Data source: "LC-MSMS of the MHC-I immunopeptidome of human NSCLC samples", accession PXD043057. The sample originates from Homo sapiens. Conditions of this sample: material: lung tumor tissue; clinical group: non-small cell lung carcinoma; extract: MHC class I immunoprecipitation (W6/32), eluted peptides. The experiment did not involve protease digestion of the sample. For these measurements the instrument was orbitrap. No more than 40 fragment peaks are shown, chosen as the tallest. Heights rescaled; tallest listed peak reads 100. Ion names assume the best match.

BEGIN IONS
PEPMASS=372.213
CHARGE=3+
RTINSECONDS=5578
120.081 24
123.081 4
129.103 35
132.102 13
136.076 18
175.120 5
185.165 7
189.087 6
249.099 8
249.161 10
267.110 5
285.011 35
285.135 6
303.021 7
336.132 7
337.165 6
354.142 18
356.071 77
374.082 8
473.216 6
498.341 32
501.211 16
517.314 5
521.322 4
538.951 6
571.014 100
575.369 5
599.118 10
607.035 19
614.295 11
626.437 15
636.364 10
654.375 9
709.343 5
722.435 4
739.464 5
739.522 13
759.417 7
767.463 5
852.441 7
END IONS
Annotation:
mz,ion
132.102,y1
354.142,b3
501.211,b4
614.295,b5
336.132,b3-18
852.441,b7-18
189.087,a2
473.216,a4
120.081,imm. F
Peptide matches:
- SEHFLKQLL (prob. 99%)
Modifications: none
Formula: C52H83N13O14
Matched intensity: 18%
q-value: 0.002
Organism: Homo sapiens
Residues whose order the peaks leave open: S1-H3, K6-L8